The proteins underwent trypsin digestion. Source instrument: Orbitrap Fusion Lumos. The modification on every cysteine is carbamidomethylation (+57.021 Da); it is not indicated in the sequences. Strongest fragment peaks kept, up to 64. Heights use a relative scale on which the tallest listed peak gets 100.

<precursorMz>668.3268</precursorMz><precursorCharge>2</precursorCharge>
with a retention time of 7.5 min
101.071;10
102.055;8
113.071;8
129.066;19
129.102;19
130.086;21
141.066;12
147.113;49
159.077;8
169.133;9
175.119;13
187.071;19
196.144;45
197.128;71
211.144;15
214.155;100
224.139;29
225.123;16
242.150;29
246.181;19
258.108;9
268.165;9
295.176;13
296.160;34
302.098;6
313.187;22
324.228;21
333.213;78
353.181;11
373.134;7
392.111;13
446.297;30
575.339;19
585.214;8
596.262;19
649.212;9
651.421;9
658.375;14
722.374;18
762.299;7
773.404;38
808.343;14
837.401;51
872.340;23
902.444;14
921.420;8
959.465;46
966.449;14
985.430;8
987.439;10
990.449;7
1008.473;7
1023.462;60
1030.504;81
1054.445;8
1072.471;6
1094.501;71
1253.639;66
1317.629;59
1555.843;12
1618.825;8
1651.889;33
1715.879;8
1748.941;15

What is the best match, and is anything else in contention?
#1 QLAGEDM(+15.99)EISVK [0.99]

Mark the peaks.
  147.113 y1+
  246.181 y2+
  333.213 y3+
  446.297 y4+
  575.339 y5+
  722.374 y6+
  837.401 y7+
  966.449 y8+
  1023.462 y9+
  1094.501 y10+
  242.150 b2+
  313.187 b3+
  129.102 y1-H2O+
  130.086 y1-NH3+
  658.375 y6-CH4SO+
  773.404 y7-CH4SO+
  902.444 y8-CH4SO+
  959.465 y9-CH4SO+
  1030.504 y10-CH4SO+
  224.139 b2-H2O+
  225.123 b2-NH3+
  295.176 b3-H2O+
  296.160 b3-NH3+
  353.181 b4-NH3+
  596.262 b6-H2O+
  872.340 b8-H2O+
  985.430 b9-H2O+
  101.071 a1+
  214.155 a2+
  129.066 internal-AG
  159.077 internal-GE-CO
  187.071 internal-GE
  258.108 internal-AGE
  302.098 internal-GED
  373.134 internal-AGED
  392.111 internal-EDM(+15.99)
  102.055 imm. E

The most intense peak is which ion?
m/z 214.155 = a2+; the first 2 residues (QL), charge 1+, minus CO.

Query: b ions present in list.
b2 and b3.